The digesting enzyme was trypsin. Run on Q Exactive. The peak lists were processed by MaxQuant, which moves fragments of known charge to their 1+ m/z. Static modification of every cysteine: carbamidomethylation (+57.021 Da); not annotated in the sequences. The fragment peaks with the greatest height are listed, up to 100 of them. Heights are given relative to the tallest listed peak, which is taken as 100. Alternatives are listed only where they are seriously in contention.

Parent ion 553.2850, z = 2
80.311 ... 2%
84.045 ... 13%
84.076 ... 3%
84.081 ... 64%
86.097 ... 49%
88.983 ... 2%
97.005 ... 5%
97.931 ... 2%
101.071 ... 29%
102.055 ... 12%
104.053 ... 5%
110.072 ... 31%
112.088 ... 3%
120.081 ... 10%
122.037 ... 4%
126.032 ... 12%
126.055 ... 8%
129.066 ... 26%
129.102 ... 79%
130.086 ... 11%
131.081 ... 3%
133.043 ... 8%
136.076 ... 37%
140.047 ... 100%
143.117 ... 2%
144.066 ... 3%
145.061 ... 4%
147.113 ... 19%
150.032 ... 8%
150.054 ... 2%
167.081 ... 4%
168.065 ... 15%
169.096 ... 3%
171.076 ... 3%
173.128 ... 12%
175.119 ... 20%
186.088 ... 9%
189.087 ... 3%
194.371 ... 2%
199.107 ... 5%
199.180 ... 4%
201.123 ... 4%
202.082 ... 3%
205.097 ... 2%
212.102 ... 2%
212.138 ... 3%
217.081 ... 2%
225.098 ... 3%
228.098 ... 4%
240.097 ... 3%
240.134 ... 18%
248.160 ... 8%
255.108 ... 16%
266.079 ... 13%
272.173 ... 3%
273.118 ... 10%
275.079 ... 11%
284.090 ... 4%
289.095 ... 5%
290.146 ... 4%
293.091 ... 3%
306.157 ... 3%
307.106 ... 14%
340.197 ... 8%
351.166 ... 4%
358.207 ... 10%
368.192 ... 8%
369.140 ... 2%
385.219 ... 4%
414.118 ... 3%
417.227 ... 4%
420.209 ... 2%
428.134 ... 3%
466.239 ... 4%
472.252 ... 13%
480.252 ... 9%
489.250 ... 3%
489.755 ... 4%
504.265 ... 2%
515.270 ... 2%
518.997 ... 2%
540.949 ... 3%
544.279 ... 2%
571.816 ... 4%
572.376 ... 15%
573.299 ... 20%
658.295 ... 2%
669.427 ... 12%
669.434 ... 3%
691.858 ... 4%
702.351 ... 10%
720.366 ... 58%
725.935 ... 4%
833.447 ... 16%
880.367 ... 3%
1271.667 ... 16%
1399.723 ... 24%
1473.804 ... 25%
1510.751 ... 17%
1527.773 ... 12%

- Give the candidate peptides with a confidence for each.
  GAGSIFTSHTK
Posterior probability: 0.99

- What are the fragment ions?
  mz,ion
129.102,y(1)-H2O
84.081,K-NH3 immonium
720.366,y(6)
86.097,L/I immonium
110.072,H immonium
101.071,a(2)
129.066,b(2)
573.299,y(5)
147.113,y(1)
255.108,b(4)-H2O
833.447,y(7)
472.252,y(4)
130.086,y(1)-NH3
273.118,b(4)
120.081,F immonium
702.351,y(6)-H2O
186.088,b(3)
480.252,y(9)-H2O++
248.160,y(2)
368.192,b(5)-H2O
385.219,y(3)
417.227,y(7)++
489.250,y(9)++
544.279,prec-H2O++

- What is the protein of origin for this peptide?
  Large ribosomal subunit protein uL2 (NEMVEDRAFT_v1g234970, A7S5T9), residues 11 to 21.

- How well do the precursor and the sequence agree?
  Against the calculated m/z of 553.2855, the error is -0.8 ppm.

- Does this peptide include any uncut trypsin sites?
  Count: 0.

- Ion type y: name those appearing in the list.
  y1, y2, y3, y4, y5, y6, y7 and y9.